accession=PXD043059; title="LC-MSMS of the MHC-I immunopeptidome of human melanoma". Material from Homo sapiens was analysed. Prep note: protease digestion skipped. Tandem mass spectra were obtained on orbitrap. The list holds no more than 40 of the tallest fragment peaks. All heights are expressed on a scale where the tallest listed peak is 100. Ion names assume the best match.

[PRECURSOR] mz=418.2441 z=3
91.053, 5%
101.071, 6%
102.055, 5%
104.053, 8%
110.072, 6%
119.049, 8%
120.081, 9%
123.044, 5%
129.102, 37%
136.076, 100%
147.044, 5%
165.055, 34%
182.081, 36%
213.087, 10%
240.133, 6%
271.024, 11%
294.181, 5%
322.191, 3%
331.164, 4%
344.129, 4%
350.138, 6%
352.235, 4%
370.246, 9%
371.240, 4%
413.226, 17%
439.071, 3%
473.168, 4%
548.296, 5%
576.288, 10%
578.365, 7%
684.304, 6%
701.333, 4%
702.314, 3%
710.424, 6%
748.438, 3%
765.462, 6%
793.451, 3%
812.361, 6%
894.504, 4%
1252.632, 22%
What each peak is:
  101.07 Q immonium
  120.08 F immonium
  136.08 Y immonium
  294.18 y2
  413.23 b3
  548.30 a4
  576.29 b4
  578.37 y5
Proposed peptides:
1) RQQYVGKVKF 0.90
PTMs: none
Theoretical neutral mass: 1251.7088 Da
Precursor error: +1.3 ppm
Matched intensity: 36%
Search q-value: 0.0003
Protein match: ER membrane protein complex subunit 1 (EMC1, Q8N766)
Residues whose order the peaks leave open: R1-Q3, G6-V8, K9-F10